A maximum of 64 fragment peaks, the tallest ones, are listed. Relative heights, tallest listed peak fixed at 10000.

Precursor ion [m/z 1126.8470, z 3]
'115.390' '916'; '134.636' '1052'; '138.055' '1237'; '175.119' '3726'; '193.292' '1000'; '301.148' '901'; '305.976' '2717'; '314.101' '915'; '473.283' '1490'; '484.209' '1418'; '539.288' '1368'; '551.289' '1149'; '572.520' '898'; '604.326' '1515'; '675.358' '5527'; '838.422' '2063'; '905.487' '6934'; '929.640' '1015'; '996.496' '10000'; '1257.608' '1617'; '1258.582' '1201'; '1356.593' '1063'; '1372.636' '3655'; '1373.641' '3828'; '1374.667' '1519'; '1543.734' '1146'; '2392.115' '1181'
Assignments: y1 (175.119) | y4 (473.283) | y5 (604.326) | y6 (675.358) | y7 (838.422) | y9 (996.496) | y11 (1257.608) | y12 (1372.636) | b3-H2O (314.101) | b5-H2O (484.209) | y12 isotope (1373.641)
Best match: EDSVALYDAIMNAGQEEGIDNFGTYAMNALR
Certainty: 0.90
Modifications: none | Monoisotopic mass: 3377.5180 Da | Error: +0.3 ppm | Backbone bonds with an ion: 8 of 30

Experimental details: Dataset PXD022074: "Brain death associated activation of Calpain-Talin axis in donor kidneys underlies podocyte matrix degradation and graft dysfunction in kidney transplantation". Taxon: Homo sapiens. Conditions of this sample: run type: fraction series; material: kidney cortex biopsy, pooled; fraction: gel slice 08. Protein digestion was performed with trypsin. Spectrometer: Q Exactive HF.